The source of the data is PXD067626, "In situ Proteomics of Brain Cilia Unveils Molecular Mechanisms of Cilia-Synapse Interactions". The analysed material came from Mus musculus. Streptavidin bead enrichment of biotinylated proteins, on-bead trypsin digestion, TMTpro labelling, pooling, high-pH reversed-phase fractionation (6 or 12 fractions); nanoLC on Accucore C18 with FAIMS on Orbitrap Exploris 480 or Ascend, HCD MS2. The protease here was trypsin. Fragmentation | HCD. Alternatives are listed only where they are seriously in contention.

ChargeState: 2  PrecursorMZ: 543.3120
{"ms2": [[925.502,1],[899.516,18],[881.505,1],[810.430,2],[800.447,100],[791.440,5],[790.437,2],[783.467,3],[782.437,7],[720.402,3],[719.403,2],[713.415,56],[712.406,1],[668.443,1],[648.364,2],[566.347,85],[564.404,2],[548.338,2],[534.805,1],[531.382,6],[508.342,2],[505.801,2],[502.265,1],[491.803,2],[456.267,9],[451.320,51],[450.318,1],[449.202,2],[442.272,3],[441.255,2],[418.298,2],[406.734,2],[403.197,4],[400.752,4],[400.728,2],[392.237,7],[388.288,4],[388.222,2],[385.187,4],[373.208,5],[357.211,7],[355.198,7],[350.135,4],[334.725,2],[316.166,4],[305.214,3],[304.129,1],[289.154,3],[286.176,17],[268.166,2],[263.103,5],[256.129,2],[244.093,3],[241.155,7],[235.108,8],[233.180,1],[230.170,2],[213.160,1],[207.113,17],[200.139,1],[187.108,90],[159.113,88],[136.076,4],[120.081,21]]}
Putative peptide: SVVSFDK[TMTpro]
How sure: near certain
Next best: none close
Mods: a TMTpro tag on K7
Theoretical neutral mass: 1084.6089 Da
Precursor error: +0.5 ppm
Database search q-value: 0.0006
Matched peaks: 120.081 [immonium F], 159.113 [a2], 187.108 [b2], 207.113 [internal SF-CO], 235.108 [internal SF], 263.103 [internal FD], 268.166 [b3-H2O], 286.176 [b3], 305.214 [intact tag], 350.135 [internal SFD], 355.198 [b4-H2O], 373.208 [b4], 400.728 [y4^2], 441.255 [y5-H2O^2], 449.202 [internal VSFD], 451.320 [y1], 502.265 [b5-H2O], 548.338 [y2-H2O], 566.347 [y2], 713.415 [y3], 782.437 [y4-H2O], 800.447 [y4], 881.505 [y5-H2O], 899.516 [y5]